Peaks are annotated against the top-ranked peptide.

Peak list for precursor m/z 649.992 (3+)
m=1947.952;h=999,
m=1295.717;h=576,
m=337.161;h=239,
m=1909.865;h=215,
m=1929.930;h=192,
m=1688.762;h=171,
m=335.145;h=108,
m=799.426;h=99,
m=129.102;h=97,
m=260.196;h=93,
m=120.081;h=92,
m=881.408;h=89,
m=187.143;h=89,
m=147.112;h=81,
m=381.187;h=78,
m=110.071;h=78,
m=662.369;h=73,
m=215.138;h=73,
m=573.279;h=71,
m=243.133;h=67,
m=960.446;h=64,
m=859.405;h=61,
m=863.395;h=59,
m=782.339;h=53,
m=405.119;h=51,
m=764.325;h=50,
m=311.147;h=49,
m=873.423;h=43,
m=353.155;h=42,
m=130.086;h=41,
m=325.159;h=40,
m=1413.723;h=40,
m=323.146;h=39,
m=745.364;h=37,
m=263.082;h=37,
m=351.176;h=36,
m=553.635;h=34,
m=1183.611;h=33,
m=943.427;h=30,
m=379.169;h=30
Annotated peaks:
  147.112 y1
  260.196 y2
  662.369 y6
  799.426 y7
  405.119 b4
  873.423 b8
  1688.762 b15
  129.102 y1-H2O
  130.086 y1-NH3
  1413.723 y12-NH3
  379.169 b7-NH3(2+)
  263.082 a2
  1947.952 precursor
  110.071 imm(H)
  120.081 imm(F)
Candidate sequences:
  C(pyrocam)FGGLQKVFEHSSVELK 35%
  other 65%
Measured neutral mass: 1946.954 Da

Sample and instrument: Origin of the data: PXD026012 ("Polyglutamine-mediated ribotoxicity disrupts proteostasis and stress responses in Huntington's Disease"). Species in the dataset: Homo sapiens and Mus musculus. Recorded for this sample: method: HCD, Orbitrap MS/MS peak list (MaxQuant). Digestion: trypsin. Charge deconvolution was applied to those fragments whose charge was readable.